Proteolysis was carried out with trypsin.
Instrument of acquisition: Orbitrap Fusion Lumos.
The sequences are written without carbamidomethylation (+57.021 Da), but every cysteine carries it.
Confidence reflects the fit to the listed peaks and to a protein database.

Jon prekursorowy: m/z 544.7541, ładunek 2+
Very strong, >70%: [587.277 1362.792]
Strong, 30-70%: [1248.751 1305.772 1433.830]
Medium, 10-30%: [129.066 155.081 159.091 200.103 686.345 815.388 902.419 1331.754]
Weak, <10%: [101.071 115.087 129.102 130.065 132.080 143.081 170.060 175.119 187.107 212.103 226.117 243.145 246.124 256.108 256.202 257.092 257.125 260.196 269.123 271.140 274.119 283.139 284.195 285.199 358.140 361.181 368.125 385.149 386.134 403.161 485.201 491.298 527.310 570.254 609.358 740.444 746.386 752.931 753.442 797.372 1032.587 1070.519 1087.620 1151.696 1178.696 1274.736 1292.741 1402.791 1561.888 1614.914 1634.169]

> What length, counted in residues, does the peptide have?
9 residues in total.

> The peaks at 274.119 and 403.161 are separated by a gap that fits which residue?
The peaks are 129.042 apart, matching glutamate (E) with residue mass 129.043.

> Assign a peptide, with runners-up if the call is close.
WSEVPEADR - 99%

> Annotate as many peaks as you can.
[(175.119, "y1 +R"), (361.181, "y3 +AD"), (587.277, "y5 +PE"), (686.345, "y6 +V"), (815.388, "y7 +E"), (902.419, "y8 +S"), (274.119, "b2 +WS"), (403.161, "b3 +E"), (570.254, "y5-NH3"), (797.372, "y7-H2O"), (256.108, "b2-H2O"), (385.149, "b3-H2O"), (246.124, "a2"), (159.091, "Imm-W")]

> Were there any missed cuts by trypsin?
None were missed.

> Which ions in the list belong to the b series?
b2 and b3.